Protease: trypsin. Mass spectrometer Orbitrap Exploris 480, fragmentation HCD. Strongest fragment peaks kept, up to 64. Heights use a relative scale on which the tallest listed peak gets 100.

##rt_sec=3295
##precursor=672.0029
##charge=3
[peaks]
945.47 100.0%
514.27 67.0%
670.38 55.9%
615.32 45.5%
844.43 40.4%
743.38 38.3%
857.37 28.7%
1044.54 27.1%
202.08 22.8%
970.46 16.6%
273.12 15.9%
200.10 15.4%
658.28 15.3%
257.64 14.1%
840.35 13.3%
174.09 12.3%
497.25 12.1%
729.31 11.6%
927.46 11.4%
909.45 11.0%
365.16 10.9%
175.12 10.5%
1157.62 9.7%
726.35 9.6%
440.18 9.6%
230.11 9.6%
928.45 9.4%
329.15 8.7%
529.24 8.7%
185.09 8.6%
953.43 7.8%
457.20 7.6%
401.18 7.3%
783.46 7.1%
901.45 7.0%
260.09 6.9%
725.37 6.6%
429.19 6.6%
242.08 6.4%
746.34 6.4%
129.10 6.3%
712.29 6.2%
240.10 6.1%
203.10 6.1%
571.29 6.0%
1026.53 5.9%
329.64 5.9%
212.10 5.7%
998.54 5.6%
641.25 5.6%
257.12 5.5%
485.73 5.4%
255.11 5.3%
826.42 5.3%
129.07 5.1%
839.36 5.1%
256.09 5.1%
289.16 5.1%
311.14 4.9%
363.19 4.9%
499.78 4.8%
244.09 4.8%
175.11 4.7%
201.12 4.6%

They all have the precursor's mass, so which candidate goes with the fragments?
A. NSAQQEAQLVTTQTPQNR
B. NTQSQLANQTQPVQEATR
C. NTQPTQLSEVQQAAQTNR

A: NSAQQEAQLVTTQTPQNR. Ion types: b and y; matched: 18 for A, 2 for B and 2 for C.

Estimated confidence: high, 99%
Explained peaks: 175.12 (y1), 289.16 (y2), 514.27 (y4), 257.64 (y4++), 615.32 (y5), 743.38 (y6), 844.43 (y7), 945.47 (y8), 1044.54 (y9), 1157.62 (y10), 202.08 (b2), 273.12 (b3), 401.18 (b4), 529.24 (b5), 658.28 (b6), 729.31 (b7), 857.37 (b8), 970.46 (b9), 497.25 (y4-NH3), 725.37 (y6-H2O), 726.35 (y6-NH3), 363.19 (y6-H2O++), 826.42 (y7-H2O), 927.46 (y8-H2O), 928.45 (y8-NH3), 1026.53 (y9-H2O), 255.11 (b3-H2O), 256.09 (b3-NH3), 641.25 (b6-NH3), 712.29 (b7-NH3), 839.36 (b8-H2O), 840.35 (b8-NH3), 953.43 (b9-NH3), 174.09 (a2), 175.11 (internal-TT-CO), 185.09 (internal-TT-H2O), 200.10 (internal-AQ), 201.12 (internal-VT), 203.10 (internal-TT), 212.10 (internal-TQ-H2O), 230.11 (internal-TQ), 257.12 (internal-QQ), 311.14 (internal-QEA-H2O), 329.15 (internal-QEA), 457.20 (internal-AQQE)